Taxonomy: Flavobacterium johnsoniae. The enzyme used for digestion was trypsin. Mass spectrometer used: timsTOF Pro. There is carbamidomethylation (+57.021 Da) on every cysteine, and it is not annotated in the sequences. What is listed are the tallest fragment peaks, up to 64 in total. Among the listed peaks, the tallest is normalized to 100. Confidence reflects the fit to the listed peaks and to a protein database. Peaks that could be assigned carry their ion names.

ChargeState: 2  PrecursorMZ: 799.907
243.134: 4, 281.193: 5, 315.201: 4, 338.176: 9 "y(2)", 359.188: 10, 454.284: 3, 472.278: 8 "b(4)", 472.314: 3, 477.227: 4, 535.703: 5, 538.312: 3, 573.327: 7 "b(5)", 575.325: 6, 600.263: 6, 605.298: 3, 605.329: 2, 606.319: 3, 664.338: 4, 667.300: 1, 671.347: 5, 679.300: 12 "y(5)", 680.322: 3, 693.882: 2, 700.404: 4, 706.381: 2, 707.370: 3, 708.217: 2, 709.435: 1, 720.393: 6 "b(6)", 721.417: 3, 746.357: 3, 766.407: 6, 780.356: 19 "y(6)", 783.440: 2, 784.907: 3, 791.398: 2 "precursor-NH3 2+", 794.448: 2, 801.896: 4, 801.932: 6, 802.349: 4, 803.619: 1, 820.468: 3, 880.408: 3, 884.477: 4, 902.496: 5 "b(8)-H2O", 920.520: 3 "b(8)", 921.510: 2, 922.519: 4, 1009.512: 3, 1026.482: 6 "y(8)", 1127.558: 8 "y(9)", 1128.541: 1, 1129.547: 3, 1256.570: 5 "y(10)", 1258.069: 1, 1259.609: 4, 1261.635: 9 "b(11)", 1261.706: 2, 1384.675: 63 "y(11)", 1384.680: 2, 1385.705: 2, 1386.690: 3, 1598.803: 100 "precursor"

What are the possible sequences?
{"TIKETFVTPEDYR": 0.99}

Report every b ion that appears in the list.
b4, b5, b6, b8 and b11.

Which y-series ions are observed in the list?
y2, y5, y6, y8, y9, y10 and y11.